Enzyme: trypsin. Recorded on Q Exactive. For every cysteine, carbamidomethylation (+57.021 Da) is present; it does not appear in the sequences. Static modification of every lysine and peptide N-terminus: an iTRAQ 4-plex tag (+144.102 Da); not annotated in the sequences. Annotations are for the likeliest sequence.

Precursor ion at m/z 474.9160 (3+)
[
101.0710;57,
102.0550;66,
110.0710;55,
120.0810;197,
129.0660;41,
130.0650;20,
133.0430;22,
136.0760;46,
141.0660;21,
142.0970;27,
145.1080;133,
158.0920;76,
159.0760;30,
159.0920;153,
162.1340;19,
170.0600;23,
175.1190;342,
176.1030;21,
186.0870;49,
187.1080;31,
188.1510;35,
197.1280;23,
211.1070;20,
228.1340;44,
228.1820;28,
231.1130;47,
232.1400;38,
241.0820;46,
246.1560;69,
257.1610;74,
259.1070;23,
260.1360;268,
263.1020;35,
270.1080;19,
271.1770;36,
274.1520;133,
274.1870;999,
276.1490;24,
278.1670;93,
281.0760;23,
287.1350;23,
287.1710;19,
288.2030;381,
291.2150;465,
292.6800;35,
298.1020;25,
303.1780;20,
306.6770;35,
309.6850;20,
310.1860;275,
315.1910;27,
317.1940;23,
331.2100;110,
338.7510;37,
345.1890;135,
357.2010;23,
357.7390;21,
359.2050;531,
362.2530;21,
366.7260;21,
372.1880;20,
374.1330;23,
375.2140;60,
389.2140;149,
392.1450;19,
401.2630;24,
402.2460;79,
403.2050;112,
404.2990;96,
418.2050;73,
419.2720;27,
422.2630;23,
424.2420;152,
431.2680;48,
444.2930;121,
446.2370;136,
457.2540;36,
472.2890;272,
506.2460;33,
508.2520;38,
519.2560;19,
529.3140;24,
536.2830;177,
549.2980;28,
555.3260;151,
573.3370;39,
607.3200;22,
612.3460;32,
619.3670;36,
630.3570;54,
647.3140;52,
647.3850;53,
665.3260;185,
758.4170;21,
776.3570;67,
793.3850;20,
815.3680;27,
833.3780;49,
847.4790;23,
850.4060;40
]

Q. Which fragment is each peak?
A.
175.1190	y1 +R
274.1870	y2 +V
389.2140	y3 +D
536.2830	y4 +F
665.3260	y5 +E
793.3850	y6 +Q
850.4060	y7 +G
260.1360	b1 +D
359.2050	b2 +V
472.2890	b3 +L
573.3370	b4 +T
630.3570	b5 +G
758.4170	b6 +Q
158.0920	y1-NH3
257.1610	y2-NH3
372.1880	y3-NH3
519.2560	y4-NH3
647.3140	y5-H2O
776.3570	y6-NH3
833.3780	y7-NH3
555.3260	b4-H2O
612.3460	b5-H2O
232.1400	a1
331.2100	a2
444.2930	a3
141.0660	internal-TG-H2O
159.0760	internal-TG
186.0870	internal-GQ
263.1020	internal-FD
287.1350	internal-TGQ
374.1330	internal-EFD-H2O
392.1450	internal-EFD
101.0710	imm(Q)
102.0550	imm(E)
120.0810	imm(F)
145.1080	intact tag

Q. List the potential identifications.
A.
  DVLTGQEFDVR (99%)

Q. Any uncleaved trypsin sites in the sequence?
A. None.